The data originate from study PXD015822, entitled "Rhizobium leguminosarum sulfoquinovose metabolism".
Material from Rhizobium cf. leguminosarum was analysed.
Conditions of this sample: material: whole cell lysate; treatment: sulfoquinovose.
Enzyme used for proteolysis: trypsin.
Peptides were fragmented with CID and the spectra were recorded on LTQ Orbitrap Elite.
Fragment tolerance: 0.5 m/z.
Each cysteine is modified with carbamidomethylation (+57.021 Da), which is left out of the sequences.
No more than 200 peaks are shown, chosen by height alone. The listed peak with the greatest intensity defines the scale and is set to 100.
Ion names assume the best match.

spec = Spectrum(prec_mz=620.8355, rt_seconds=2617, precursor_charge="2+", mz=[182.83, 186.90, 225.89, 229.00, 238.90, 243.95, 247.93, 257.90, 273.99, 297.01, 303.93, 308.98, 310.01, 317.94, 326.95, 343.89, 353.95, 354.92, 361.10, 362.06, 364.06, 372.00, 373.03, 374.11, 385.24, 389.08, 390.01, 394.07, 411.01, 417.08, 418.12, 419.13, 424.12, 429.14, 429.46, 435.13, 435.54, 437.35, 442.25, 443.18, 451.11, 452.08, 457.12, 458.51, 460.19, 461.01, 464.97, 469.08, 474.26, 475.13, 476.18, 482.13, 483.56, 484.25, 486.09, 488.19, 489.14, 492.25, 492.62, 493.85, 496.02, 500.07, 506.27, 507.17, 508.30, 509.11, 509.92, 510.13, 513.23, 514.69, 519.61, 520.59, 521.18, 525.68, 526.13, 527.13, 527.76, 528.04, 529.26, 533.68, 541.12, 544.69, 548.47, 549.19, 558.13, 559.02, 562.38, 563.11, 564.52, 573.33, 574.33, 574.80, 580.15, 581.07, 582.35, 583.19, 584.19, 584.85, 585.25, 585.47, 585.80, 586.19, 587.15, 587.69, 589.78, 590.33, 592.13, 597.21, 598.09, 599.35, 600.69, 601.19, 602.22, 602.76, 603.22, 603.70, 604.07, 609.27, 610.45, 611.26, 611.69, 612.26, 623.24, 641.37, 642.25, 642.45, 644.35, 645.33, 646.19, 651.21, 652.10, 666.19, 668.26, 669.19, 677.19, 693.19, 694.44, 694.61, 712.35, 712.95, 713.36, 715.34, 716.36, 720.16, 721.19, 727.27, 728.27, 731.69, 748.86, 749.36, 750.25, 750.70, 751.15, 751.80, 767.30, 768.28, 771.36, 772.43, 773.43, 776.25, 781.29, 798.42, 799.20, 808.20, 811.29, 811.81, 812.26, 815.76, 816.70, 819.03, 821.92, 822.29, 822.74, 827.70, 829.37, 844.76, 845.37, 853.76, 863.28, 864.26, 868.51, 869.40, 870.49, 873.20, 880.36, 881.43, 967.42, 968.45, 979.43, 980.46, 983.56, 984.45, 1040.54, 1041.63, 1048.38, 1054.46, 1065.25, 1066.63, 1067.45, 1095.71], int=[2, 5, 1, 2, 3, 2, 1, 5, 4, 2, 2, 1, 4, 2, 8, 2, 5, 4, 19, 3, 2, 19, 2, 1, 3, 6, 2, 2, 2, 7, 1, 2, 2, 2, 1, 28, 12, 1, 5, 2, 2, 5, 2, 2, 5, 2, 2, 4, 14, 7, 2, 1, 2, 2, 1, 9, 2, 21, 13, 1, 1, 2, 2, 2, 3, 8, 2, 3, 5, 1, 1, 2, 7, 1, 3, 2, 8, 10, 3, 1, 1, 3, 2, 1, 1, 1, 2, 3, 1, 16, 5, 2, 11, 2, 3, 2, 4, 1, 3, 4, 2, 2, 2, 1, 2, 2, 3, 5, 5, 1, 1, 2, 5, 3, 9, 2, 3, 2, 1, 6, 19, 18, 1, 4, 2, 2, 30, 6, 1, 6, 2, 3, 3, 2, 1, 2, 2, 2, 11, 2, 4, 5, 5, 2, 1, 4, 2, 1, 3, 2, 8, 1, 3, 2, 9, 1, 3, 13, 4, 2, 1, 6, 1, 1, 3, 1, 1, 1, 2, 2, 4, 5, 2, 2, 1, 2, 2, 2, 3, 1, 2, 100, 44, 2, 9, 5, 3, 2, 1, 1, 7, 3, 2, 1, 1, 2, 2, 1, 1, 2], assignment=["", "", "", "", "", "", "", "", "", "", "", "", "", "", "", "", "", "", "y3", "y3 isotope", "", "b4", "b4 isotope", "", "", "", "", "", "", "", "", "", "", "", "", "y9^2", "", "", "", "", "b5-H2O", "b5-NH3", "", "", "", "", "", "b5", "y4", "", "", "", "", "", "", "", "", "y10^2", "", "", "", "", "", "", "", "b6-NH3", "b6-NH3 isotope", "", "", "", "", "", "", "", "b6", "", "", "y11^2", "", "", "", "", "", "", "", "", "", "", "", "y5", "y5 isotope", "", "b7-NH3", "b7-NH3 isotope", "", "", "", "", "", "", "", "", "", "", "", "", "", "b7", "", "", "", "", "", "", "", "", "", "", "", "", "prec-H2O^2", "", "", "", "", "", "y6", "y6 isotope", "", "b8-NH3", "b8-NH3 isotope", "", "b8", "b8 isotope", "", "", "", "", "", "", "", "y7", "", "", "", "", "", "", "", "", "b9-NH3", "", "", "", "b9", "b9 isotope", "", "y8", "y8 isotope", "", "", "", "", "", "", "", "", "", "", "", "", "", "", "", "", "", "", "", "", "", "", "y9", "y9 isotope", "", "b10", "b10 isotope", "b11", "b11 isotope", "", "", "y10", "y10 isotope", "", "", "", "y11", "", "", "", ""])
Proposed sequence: GEANPGAAVLSVR [99%]
Chemical formula: C52H89N17O18
Mass error: -0.6 ppm
Explained intensity: 51%
Cleavages seen: 10 of 12
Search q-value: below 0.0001
Residues whose order the peaks leave open: G1-E2, V12-R13